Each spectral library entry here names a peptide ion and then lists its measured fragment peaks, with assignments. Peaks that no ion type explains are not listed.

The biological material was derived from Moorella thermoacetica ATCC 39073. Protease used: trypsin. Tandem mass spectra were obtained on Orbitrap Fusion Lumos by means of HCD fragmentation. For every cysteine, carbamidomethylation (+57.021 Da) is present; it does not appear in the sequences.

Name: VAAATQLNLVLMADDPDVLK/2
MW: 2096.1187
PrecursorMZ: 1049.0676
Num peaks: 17
129.102 64 y1-H2O
143.118 45 a2
147.113 47 y1
171.113 76 b2
242.149 103 b3
260.198 54 y2
312.155 115 int PDV
571.345 425 y5
686.378 61 y6
801.406 46 y7
872.438 112 y8
1003.474 118 y9
1116.563 154 y10
1215.640 107 y11
1328.733 999 y12
1442.758 71 y13
1555.838 52 y14
Probability correct: 0.99

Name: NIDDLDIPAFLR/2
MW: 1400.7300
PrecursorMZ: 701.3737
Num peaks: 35
120.081 20 immonium F
141.103 62 int PA-CO
169.097 27 int PA
175.119 95 y1
200.140 999 a2
201.124 62 int ID-CO
211.108 31 b2-NH3
228.135 214 b2
229.119 70 int ID
231.061 20 int DD
288.203 32 y2
316.167 43 int PAF
326.135 40 b3-NH3
343.162 62 b3
344.146 79 int IDD
418.247 21 y3-NH3
429.247 26 int IPAF
435.272 27 y3
441.162 59 b4-NH3
458.189 106 b4
459.172 78 int DDLD
506.310 31 y4
554.246 24 b5-NH3
571.274 21 b5
586.336 101 y5-NH3
603.362 761 y5
686.301 47 b6
699.427 18 y6-NH3
716.447 620 y6
831.474 450 y7
944.558 277 y8
1059.585 257 y9
1156.604 47 y10-H2O
1157.586 25 y10-NH3
1174.612 960 y10
Probability correct: 0.99